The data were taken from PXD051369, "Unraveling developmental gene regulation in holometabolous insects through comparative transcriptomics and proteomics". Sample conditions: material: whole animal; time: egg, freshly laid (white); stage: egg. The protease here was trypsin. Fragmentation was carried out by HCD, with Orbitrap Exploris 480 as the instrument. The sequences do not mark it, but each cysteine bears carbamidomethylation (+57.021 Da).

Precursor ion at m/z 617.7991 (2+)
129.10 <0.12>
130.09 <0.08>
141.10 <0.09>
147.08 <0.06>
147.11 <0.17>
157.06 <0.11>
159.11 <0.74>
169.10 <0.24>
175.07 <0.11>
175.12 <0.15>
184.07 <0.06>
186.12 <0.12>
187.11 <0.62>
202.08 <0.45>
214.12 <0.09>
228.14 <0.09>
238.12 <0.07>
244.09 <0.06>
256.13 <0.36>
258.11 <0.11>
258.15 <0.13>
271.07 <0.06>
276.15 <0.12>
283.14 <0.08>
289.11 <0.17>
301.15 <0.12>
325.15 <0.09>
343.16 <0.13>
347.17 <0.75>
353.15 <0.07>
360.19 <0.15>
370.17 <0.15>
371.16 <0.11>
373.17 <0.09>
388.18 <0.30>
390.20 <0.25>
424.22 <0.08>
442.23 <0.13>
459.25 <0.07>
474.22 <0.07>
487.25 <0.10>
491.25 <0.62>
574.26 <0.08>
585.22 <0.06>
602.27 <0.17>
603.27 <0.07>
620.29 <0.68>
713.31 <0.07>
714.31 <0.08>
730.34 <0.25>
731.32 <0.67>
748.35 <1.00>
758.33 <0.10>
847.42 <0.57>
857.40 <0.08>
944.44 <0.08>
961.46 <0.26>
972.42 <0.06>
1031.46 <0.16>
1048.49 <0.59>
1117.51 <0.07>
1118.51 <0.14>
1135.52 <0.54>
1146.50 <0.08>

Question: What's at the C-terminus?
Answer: Lysine (K)

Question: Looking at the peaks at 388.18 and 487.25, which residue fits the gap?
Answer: Observed 99.07, residue mass 99.07, matched to valine (V).

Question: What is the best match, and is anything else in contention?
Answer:
- VSSNVQETNEK [99%]

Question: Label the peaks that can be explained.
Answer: 129.10 is y1-H2O, 130.09 is y1-NH3, 147.08 is int SS-CO, 147.11 is y1, 157.06 is int SS-H2O, 159.11 is a2, 169.10 is b2-H2O, 175.07 is int SS, 184.07 is int SN-H2O, 186.12 is int NV-CO, 187.11 is b2, 202.08 is int SN, 214.12 is int NV, 228.14 is int VQ, 244.09 is int NE, 256.13 is b3-H2O, 258.11 is int QE, 258.15 is y2-H2O, 276.15 is y2, 283.14 is int SNV-H2O, 289.11 is int SSN, 301.15 is int SNV, 360.19 is a4, 370.17 is b4-H2O, 371.16 is b4-NH3, 373.17 is y3-NH3, 388.18 is b4, 390.20 is y3, 424.22 is y7 2+, 459.25 is a5, 474.22 is y4-NH3, 487.25 is b5, 491.25 is y4, 602.27 is y5-H2O, 603.27 is y5-NH3, 620.29 is y5, 730.34 is y6-H2O, 731.32 is y6-NH3, 748.35 is y6, 847.42 is y7, 944.44 is y8-NH3, 961.46 is y8, 1031.46 is y9-NH3, 1048.49 is y9, 1117.51 is y10-H2O, 1118.51 is y10-NH3, 1135.52 is y10